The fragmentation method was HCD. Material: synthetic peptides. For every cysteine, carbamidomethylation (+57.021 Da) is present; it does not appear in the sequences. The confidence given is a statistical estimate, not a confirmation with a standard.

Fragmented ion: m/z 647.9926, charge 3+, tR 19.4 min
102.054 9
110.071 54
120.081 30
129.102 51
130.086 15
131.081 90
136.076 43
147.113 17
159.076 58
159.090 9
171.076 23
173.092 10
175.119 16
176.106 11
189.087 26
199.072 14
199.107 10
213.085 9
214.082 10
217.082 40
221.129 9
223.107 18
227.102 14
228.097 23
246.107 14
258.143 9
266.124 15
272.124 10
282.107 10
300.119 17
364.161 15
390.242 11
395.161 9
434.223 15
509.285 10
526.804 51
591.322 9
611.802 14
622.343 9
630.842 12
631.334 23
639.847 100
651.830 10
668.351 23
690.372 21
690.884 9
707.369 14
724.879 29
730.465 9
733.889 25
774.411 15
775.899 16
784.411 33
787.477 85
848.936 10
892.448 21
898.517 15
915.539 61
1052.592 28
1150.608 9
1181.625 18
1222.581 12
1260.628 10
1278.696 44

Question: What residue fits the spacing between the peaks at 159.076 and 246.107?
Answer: The gap is 87.031, which matches serine (S), residue mass 87.032.

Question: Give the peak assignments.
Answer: 147.113 -> y1 +K; 390.242 -> y3 +RS; 730.465 -> y7; 787.477 -> y8 +G; 915.539 -> y9 +Q; 1052.592 -> y10 +H; 526.804 -> y10++; 1181.625 -> y11 +E; 591.322 -> y11++; 1278.696 -> y12 +P; 639.847 -> y12++; 690.372 -> y13++ +T; 733.889 -> y14++ +S; 784.411 -> y15++ +T; 848.936 -> y16++ +E; 892.448 -> y17++ +S; 159.076 -> b2 +SA; 246.107 -> b3 +S; 129.102 -> y1-H2O; 130.086 -> y1-NH3; 898.517 -> y9-NH3; 630.842 -> y12-H2O++; 631.334 -> y12-NH3++; 724.879 -> y14-H2O++; 775.899 -> y15-NH3++; 228.097 -> b3-H2O; 131.081 -> a2; 171.076 -> int TS-H2O; 189.087 -> int TS; 199.072 -> int SE-H2O; 199.107 -> int TP; 217.082 -> int SE; 227.102 -> int PE; 266.124 -> int HQ; 364.161 -> int PEH; 102.054 -> E immonium; 110.071 -> H immonium

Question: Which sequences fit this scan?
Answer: SASETSTPEHQGGGLLRSK
Reliability: 99%

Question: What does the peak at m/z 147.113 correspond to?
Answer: m/z 147.113 corresponds to y1, i.e. the last residue (K), charge 1+.